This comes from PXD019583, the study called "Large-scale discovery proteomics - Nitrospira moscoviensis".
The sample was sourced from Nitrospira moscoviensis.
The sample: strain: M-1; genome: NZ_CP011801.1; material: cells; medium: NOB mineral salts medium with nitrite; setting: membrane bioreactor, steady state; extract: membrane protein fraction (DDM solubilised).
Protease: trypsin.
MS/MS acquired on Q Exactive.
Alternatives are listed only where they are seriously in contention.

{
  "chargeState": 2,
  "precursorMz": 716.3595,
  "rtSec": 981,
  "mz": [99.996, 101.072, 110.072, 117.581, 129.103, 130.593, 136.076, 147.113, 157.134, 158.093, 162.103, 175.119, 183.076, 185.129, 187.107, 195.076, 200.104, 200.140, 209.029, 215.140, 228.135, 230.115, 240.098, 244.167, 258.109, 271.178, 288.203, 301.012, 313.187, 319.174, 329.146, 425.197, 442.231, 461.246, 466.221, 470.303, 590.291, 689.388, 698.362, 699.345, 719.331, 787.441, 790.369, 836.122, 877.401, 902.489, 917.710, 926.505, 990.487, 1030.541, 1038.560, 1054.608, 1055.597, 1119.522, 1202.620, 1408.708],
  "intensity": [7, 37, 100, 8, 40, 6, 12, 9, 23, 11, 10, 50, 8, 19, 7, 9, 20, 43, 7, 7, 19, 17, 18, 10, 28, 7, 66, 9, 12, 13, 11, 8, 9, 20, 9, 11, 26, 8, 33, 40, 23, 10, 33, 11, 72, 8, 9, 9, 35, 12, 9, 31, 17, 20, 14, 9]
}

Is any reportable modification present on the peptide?
Yes. The peptide carries the following: deamidation on Q9.

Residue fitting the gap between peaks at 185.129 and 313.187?
Gap: 128.058 | Match: glutamine (Q) | Residue mass: 128.059

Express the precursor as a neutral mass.
Applying (m/z − 1.00728) × 2 yields 1430.704 Da.

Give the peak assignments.
175.119 [y1] | 319.174 [y3] | 461.246 [y5] | 590.291 [y6] | 719.331 [y7] | 790.369 [y8] | 877.401 [y9] | 990.487 [y10] | 1119.522 [y11] | 185.129 [b2] | 313.187 [b3] | 442.231 [b4] | 158.093 [y1-NH3] | 157.134 [a2] | 200.104 [internal-AAG] | 329.146 [internal-AQE] | 101.072 [imm. Q]

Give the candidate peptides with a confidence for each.
1. LAQELSAEQ(deam)AAGSR [very high, 99%]

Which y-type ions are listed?
y1, y3, y5, y6, y7, y8, y9, y10 and y11.